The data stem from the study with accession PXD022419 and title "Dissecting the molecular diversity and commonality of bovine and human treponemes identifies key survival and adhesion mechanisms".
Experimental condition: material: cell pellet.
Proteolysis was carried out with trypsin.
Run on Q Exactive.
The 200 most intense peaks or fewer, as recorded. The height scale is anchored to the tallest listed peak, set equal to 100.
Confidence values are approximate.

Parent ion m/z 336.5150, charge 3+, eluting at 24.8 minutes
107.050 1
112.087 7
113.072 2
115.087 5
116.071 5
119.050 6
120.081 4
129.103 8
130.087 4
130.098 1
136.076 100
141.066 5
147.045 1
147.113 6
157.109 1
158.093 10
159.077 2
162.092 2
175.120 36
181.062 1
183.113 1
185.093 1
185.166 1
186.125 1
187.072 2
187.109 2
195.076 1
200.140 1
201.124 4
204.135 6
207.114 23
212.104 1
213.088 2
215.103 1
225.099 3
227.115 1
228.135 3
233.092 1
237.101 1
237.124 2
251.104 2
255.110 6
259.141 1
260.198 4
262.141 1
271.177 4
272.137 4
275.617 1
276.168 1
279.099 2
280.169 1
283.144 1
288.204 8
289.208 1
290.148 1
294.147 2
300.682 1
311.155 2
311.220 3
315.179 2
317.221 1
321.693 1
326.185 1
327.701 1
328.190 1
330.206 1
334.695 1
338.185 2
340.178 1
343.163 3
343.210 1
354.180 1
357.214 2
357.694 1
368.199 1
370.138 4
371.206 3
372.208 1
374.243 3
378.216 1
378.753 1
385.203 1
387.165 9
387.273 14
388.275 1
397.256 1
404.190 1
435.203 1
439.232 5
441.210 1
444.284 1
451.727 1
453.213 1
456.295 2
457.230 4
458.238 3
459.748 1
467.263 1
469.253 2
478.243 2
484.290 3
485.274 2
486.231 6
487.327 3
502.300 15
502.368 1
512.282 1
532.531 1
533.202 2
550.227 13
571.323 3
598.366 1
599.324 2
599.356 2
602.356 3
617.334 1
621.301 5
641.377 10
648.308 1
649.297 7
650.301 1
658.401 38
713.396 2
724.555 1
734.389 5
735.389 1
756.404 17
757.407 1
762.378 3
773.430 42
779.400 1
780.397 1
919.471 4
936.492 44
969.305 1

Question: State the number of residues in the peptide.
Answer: Length: 8 residues.

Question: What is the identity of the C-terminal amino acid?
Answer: Arginine [R].

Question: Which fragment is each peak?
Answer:
y1+	175.12
y2+	288.20
y3+	387.27
y4+	502.30
y5+	658.40
y6+	773.43
y7+	936.49
y1-H2O+	157.11
y1-NH3+	158.09
y2-NH3+	271.18
y4-H2O+	484.29
y4-NH3+	485.27
y5-NH3+	641.38
y6-NH3+	756.40
y6-H2O++	378.22
y7-NH3+	919.47
y7-H2O++	459.75
a2+	207.11
internal DV-CO	187.11
internal DV	215.10
internal YD-CO	251.10
internal DR	272.14
internal YD	279.10
internal DVL	328.19
internal RDV	371.21
internal DRD	387.17
internal YDR	435.20
internal DRDV	486.23
internal YDRD	550.23
imm R-NH3	112.09
imm Y	136.08
y2+ isotope	289.21
internal RDV isotope	372.21
y3+ isotope	388.28
y6-NH3+ isotope	757.41

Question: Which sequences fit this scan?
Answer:
1) AYDRDVLR (confidence 0.99)